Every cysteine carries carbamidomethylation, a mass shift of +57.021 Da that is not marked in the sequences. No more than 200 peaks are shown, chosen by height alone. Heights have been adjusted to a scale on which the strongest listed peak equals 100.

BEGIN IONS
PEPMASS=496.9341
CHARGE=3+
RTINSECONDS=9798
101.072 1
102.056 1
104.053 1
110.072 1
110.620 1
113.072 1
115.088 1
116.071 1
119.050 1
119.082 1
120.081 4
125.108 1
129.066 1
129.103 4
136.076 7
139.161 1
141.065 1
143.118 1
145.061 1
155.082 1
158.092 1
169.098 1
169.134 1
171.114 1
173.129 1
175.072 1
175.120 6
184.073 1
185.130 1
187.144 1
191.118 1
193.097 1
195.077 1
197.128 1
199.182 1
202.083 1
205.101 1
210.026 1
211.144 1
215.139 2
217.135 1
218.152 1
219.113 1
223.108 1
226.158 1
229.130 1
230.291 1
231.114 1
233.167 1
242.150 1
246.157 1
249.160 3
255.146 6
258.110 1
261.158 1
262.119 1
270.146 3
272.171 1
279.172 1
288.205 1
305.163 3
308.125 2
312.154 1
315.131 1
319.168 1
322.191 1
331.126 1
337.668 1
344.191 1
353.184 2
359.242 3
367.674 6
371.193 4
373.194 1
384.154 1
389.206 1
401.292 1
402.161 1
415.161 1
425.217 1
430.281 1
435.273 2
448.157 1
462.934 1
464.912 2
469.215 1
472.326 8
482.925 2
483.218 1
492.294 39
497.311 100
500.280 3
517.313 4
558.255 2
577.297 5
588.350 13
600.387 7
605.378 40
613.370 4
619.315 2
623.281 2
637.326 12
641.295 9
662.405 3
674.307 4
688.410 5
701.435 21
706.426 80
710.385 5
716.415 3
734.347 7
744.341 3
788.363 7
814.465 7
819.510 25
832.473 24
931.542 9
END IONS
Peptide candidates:
- GVSGGEAVMTQLLAR: 99%
Modified residues: none; Chemical formula: C62H109N19O21S; Calculated mass: 1487.7766 Da; Precursor error: +2.6 ppm; Cleavages seen: 8 of 14; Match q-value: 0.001; Observed mass: 1487.780 Da; Order not fixed by the main ion series: G1-A7
Assignments: 101.07 -> Q immonium; 102.06 -> E immonium; 104.05 -> M immonium; 129.10 -> a2; 158.09 -> y1-NH3; 175.12 -> y1; 184.07 -> SGG-H2O internal; 202.08 -> SGG internal; 229.13 -> y2-NH3; 246.16 -> y2; 258.11 -> GEA internal; 315.13 -> GGEA internal; 331.13 -> SGGE internal; 359.24 -> y3; 472.33 -> y4; 558.26 -> b7; 600.39 -> y5; 701.44 -> y6; 788.36 -> b9; 814.47 -> y7-H2O; 832.47 -> y7; 931.54 -> y8

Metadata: Species listed for the study: Homo sapiens and Toxoplasma gondii RH. Recorded for this sample: strain: RH AP2XII-1 mAID / AP2XI-2 mAID; material: infected human foreskin fibroblast cells; genotype: AP2XII-1 and AP2XI-2 conditional double knockdown (auxin-inducible degron); treatment: indole-3-acetic acid (AP2 depletion); time: 48 h; medium: DMEM with 10% fetal bovine serum. The proteins were cleaved with trypsin. MS instrument: Q Exactive HF.